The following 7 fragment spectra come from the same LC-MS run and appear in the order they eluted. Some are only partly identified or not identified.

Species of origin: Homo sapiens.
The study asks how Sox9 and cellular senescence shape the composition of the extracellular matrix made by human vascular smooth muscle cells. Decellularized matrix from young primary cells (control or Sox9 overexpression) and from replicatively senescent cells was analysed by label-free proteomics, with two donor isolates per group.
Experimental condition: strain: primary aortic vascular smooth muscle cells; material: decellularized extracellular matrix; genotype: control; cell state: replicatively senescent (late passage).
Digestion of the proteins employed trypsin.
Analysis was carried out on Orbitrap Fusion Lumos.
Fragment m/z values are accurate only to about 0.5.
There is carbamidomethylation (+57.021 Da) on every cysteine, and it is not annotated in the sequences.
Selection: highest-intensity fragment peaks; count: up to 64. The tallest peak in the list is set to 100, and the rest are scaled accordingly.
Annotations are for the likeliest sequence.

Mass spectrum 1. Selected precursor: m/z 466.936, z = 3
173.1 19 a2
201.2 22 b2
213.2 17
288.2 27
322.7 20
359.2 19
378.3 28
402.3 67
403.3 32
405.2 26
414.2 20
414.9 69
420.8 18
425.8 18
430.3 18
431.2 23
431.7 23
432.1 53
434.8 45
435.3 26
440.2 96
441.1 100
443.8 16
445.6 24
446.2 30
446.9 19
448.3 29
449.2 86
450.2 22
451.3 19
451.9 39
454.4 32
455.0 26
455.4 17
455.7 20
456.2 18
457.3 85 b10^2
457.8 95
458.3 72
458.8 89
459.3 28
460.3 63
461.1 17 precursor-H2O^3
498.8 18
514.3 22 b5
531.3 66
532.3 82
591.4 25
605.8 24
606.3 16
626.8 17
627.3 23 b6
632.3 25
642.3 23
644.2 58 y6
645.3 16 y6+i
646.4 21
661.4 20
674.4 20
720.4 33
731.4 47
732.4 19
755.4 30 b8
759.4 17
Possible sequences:
  LSELALGAASLTPR [45%]
  LKAEAELLQQQK [30%]

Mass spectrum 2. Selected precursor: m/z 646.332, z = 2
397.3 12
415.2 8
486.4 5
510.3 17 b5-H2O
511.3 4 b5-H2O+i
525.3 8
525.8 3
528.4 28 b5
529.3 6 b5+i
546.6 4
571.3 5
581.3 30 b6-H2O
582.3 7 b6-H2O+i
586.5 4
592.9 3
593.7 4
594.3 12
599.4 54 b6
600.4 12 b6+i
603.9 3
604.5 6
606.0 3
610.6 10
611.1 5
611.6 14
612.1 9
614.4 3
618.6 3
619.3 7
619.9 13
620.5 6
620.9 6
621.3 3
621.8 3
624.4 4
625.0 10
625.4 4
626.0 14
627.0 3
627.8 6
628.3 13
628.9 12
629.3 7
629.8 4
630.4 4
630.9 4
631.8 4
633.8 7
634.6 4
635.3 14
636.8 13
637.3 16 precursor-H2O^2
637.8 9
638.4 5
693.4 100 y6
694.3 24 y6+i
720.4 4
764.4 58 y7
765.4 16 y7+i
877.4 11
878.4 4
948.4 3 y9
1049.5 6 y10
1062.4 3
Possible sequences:
  LETLAAQEAAM(ox)K [50%]
  LETALAQEAAM(ox)K [35%]

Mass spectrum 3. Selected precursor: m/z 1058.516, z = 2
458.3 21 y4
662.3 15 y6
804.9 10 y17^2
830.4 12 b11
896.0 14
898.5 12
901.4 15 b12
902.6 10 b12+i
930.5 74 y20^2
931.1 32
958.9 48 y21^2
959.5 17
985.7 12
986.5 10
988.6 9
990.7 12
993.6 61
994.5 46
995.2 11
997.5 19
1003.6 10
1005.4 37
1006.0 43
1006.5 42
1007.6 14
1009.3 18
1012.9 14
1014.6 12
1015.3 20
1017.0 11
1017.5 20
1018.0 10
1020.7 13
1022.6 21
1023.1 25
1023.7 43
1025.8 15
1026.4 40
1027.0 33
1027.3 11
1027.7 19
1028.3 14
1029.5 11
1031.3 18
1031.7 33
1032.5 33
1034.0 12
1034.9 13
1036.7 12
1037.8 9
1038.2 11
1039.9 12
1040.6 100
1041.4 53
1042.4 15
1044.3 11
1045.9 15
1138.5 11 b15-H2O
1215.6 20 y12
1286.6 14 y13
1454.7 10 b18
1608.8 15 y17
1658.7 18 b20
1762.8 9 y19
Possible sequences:
  GAAGPPGPPGAAGTPGLQGM(ox)PGER [90%]
Matched intensity: 22%
Protein's organism: Homo sapiens
Residues whose order the peaks leave open: G1-A3, P6-G7, P8-A11, G13-Q18, G19-M20, P21-R24

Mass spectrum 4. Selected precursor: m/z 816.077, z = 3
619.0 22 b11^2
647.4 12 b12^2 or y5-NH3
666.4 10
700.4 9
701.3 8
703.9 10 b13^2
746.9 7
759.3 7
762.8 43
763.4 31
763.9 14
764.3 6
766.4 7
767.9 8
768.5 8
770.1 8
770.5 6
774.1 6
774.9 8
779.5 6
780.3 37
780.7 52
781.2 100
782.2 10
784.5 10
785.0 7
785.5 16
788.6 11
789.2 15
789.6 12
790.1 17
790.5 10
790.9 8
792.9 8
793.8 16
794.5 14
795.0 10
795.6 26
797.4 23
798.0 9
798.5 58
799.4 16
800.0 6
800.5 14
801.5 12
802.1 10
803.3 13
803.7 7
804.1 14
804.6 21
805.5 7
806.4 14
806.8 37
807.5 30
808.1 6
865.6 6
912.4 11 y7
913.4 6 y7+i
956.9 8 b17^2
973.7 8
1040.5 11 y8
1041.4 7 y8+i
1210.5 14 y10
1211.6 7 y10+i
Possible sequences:
  ALIERPSQNNIGIQTM(ox)ECSLR [90%]
Matched intensity: 11%
Protein's organism: Homo sapiens
Residues whose order the peaks leave open: A1-I11, G12-I13, T15-E17, C18-R21

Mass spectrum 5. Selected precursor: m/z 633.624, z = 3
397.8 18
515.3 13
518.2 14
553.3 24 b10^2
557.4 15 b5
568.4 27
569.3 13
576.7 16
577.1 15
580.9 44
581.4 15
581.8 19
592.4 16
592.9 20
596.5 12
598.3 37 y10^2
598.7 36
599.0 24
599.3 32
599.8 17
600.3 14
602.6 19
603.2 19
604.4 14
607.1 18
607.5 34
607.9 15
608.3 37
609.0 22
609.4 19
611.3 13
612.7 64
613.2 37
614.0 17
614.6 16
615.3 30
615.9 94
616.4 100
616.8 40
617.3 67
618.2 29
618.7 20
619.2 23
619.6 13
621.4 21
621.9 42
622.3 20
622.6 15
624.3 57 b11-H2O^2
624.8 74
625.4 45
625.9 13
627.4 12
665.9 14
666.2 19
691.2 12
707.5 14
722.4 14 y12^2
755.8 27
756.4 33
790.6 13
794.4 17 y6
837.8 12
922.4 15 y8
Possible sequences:
  EVQVTM(ox)CIGACPSQFR [90%]
Matched intensity: 11%
Protein's organism: Homo sapiens
Residues whose order the peaks leave open: E1-V4, C7-I8, G9-A10, C11-R16

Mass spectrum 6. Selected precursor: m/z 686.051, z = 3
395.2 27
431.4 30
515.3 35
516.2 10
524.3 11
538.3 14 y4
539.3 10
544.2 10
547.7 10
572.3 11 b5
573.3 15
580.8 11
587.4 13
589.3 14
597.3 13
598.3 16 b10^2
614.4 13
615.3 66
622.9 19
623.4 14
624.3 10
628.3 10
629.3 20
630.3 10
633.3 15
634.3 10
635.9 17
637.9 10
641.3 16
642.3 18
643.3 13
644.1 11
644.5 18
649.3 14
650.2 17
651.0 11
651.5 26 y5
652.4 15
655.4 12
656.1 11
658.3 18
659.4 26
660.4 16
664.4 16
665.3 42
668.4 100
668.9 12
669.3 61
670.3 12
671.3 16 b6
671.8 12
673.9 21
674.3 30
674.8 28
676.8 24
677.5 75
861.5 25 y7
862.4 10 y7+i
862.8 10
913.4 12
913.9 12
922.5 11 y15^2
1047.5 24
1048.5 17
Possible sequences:
  VLTEEVFIYTPLLSYLR [90%]
Matched intensity: 10%
Protein's organism: Homo sapiens
Residues whose order the peaks leave open: V1-L2, T3-E5, F7-T10, P11-L12, S14-R17

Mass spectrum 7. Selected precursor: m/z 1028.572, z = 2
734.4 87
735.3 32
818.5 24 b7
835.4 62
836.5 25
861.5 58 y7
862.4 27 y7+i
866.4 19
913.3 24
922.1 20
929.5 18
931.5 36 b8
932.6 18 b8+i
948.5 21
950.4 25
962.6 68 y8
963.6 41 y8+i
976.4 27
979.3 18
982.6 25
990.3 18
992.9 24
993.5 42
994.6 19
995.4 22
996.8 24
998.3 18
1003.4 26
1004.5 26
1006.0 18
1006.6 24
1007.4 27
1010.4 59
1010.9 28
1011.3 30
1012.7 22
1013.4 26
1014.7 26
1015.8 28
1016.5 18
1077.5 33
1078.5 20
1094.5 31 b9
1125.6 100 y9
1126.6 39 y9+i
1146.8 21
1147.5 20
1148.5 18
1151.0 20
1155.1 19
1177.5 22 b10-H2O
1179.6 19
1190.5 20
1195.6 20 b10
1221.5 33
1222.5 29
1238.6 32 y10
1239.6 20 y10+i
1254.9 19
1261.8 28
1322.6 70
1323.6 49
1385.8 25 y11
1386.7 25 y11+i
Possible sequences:
  VLTEEVFIYTPLLSYLR [90%]
Matched intensity: 30%
Protein's organism: Homo sapiens
Residues whose order the peaks leave open: V1-V6, P11-R17